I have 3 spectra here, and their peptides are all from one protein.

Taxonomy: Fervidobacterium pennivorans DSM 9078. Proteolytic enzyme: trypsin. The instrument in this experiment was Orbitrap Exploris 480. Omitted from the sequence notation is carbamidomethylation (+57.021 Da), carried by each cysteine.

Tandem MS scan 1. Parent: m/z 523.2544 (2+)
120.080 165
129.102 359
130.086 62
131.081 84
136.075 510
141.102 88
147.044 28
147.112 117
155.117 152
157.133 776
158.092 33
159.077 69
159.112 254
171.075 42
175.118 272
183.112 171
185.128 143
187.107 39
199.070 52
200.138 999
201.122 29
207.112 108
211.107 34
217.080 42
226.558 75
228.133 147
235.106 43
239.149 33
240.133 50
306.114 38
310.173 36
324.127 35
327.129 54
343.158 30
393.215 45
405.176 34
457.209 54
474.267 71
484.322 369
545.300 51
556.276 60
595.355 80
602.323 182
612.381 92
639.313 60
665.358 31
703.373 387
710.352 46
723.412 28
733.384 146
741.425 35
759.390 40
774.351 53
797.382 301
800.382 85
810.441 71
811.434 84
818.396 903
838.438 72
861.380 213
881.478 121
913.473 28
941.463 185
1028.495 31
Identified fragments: {"147.112": "y1 +K", "310.173": "y2 +Y", "457.209": "y3 +M[+15.9949]", "556.276": "y4 +V", "774.351": "y6 +AM[+15.9949]", "861.380": "y7 +S", "185.128": "b2 +AI", "129.102": "y1-18", "130.086": "y1-17", "639.313": "y5-64", "710.352": "y6-64", "797.382": "y7-64", "157.133": "a2", "405.176": "int SAM[+15.9949]V", "136.075": "imm. Y"}
Best hit: AISAM[+15.9949]VM[+15.9949]YK [secure]
Probable second peptide in the scan: NIDTGAGLER, 2+, precursor 523.27. Ions: y1 175.118, b2 228.133, b3 343.158, y4 474.267, y5 545.300, y6 602.323, y7 703.373, y8 818.396

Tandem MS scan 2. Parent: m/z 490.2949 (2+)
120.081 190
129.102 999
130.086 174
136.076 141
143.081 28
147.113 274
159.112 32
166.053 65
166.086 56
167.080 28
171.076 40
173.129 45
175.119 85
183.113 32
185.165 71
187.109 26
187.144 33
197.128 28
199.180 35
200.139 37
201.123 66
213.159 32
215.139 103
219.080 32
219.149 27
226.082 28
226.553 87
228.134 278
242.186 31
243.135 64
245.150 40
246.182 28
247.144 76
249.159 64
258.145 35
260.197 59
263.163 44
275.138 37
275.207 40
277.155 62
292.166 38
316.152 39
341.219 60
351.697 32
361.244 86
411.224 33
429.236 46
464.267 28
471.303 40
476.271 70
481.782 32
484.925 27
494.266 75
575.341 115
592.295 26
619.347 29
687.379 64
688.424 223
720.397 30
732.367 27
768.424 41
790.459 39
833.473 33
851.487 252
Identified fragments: {"147.113": "y1 +K", "260.197": "y2 +L", "361.244": "y3 +T", "476.271": "y4 +D", "575.341": "y5 +V", "688.424": "y6 +I", "851.487": "y7 +Y", "292.166": "b2 +KY", "619.347": "b5 +IVD", "720.397": "b6 +T", "833.473": "b7 +L", "129.102": "y1-18", "130.086": "y1-17", "242.186": "y2-18", "275.138": "b2-17", "351.697": "b6-18^2+", "481.782": "precursor-17^2+", "316.152": "int VDT", "429.236": "int IVDT", "136.076": "imm. Y"}
Best hit: KYIVDTLK [secure]

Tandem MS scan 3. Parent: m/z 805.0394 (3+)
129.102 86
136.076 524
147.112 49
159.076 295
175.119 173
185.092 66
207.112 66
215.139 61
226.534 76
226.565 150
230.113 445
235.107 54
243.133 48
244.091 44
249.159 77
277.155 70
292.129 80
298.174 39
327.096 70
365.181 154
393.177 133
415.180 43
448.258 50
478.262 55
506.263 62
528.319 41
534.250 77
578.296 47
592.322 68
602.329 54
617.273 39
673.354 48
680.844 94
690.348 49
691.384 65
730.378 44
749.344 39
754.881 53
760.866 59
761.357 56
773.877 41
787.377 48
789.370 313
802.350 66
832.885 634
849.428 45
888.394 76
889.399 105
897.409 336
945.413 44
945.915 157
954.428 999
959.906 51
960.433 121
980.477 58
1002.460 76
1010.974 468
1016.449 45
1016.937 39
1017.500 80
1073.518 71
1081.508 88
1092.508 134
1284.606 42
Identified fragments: {"175.119": "y1 +R", "534.250": "y4 +PMM", "690.348": "y5 +R", "680.844": "y12^2+", "760.866": "y13^2+ +C", "789.370": "y14^2+ +G", "832.885": "y15^2+ +S", "897.409": "y16^2+ +E", "954.428": "y17^2+ +N", "1010.974": "y18^2+ +L", "1092.508": "y19^2+ +Y", "159.076": "b2 +TG", "230.113": "b3 +A", "393.177": "b4 +Y", "506.263": "b5 +L", "749.344": "b7 +NE", "889.399": "y7-17", "960.433": "y8-17", "1073.518": "y9-17", "888.394": "y16-18^2+", "945.413": "y17-18^2+", "945.915": "y17-17^2+", "1002.460": "y18-17^2+", "365.181": "a4", "207.112": "int AY-28", "235.107": "int AY", "244.091": "int NE", "249.159": "int YL-28", "277.155": "int YL", "292.129": "int GAY", "136.076": "imm. Y"}
Best hit: TGAYLNESGCGNVIASERPMMR [secure]

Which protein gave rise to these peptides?
pullulanase (Ferpe_1793, H9UEA3).

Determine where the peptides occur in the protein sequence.
TGAYLNESGCGNVIASERPMMR (500-521), KYIVDTLK (522-529), AISAMVMYK (839-847).

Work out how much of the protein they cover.
Coverage by residue: 39 of 849 (5%).